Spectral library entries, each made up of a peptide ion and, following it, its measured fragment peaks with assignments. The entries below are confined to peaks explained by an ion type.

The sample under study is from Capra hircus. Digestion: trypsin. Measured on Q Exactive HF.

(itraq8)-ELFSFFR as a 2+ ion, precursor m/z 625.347
112.087	27	imm R-NH3
158.093	20	y(1)-NH3
175.119	100	y(1)
235.108	23	internal FS
305.161	51	y(2)-NH3
322.186	15	y(2)
434.252	87	b(1)
452.227	22	y(3)-NH3
547.335	41	b(2)
556.290	20	y(4)
694.408	18	b(3)
703.355	54	y(5)
781.440	22	b(4)
816.440	62	y(6)
Confidence in the match: very high

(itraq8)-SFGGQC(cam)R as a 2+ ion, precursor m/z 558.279
101.071	26	imm Q
112.087	33	imm R-NH3
133.043	35	imm C(cam)
158.093	36	y(1)-NH3
175.119	100	y(1)
243.110	15	internal GGQ
318.123	75	y(2)-NH3
335.150	14	y(2)
392.242	33	b(1)
511.313	18	a(2)
520.225	14	y(4)
549.277	12	prec-H2O++
560.224	17	y(5)-NH3
577.249	59	y(5)
596.328	17	b(3)
653.353	25	b(4)
724.324	47	y(6)
781.405	17	b(5)
Confidence in the match: very high